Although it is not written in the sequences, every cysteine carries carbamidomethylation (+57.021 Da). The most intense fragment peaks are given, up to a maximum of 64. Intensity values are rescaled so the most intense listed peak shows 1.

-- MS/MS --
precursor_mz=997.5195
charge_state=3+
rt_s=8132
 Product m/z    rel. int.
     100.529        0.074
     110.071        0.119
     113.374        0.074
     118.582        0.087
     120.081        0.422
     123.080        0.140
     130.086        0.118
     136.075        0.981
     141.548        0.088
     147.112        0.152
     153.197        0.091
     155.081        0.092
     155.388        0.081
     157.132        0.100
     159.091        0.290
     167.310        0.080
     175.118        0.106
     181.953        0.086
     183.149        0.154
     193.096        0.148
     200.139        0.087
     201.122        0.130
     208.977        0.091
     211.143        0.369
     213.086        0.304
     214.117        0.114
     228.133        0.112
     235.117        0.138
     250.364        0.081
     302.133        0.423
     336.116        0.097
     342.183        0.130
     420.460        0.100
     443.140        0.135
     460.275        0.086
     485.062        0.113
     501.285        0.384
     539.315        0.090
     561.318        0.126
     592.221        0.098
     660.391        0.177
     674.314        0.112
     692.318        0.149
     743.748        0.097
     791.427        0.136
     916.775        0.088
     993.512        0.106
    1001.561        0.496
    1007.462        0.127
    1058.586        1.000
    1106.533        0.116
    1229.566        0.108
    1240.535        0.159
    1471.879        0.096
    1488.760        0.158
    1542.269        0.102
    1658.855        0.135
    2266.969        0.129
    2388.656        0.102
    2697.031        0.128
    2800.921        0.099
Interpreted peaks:
- y1-NH3, 130.086
- immonium Y, 136.075
- y1, 147.112
- internal GP, 155.081
- internal PL-CO, 183.149
- a2, 193.096
- internal NI-CO, 200.139
- internal VT, 201.122
- internal PL, 211.143
- internal VN, 214.117
- internal NI, 228.133
- internal TEA, 302.133
- internal PLM, 342.183
- y4, 460.275
- y9^2+, 501.285
- y5, 561.318
- y6, 660.391
- b7-H2O, 674.314
- b7, 692.318
- y7, 791.427
- y9, 1001.561
- b10, 1007.462
- y10, 1058.586
- b11, 1106.533
Best candidate: GYTGEAITDVVNIGIGGSDLGPLMVTEALK
Estimated confidence: good, 90%
Alternatives: none found
Modified residues: none; Theoretical neutral mass: 2989.5318 Da; Share of listed intensity explained: 56%; Species: Brugia malayi; Residues the ladder does not order: G1-I7, T8-V10, N12-L20, P22-L23, E27-L29

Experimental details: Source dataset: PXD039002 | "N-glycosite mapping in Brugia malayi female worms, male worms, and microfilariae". Source organism: Brugia malayi. Sample details: material: whole worms; time: adult female; treatment: PNGase F deglycosylation in 18O water; extract: total tryptic peptides (no enrichment). Proteolysis was carried out with trypsin. MS/MS on Q Exactive, fragmentation by HCD.